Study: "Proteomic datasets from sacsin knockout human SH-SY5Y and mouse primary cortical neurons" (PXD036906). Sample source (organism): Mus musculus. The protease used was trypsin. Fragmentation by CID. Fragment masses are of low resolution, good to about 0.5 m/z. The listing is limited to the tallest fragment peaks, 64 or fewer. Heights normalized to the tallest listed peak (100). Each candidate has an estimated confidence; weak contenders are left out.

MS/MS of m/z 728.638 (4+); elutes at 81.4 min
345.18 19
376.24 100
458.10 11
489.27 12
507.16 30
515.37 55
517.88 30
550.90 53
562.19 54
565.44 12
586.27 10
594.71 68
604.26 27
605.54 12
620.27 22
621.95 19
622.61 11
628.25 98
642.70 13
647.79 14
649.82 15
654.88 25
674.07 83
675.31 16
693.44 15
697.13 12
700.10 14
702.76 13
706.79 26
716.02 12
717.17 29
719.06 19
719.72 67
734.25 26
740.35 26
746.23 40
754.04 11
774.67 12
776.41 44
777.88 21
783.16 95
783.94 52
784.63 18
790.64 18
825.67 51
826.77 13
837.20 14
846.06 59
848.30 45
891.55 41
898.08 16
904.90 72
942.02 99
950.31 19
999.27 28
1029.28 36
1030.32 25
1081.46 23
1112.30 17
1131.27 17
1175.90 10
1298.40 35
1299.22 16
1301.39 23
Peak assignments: 376.24: y1; 515.37: y6++; 562.19: y2; 647.79: b11++; 734.25: b5-NH3; 776.41: b13++; 825.67: b14++; 891.55: b15++; 942.02: b16++; 1029.28: y6; 1030.32: y6 M+1; 1081.46: y17++; 1175.90: b20++
Proposed peptides:
1. [+229.1629]-NRPPGAADNTAWAVMTPQELWK[+229.1629], probability 90%
PTMs: a TMT 6/10/11-plex tag on the N-terminus and a TMT 6/10/11-plex tag on K22 | Formula: C125[13C]8H205N33[15N]2O36S | Share of listed intensity explained: 28% | Bond coverage: 8 of 21 | Protein: Clustered mitochondria protein homolog (Cluh, Q5SW19)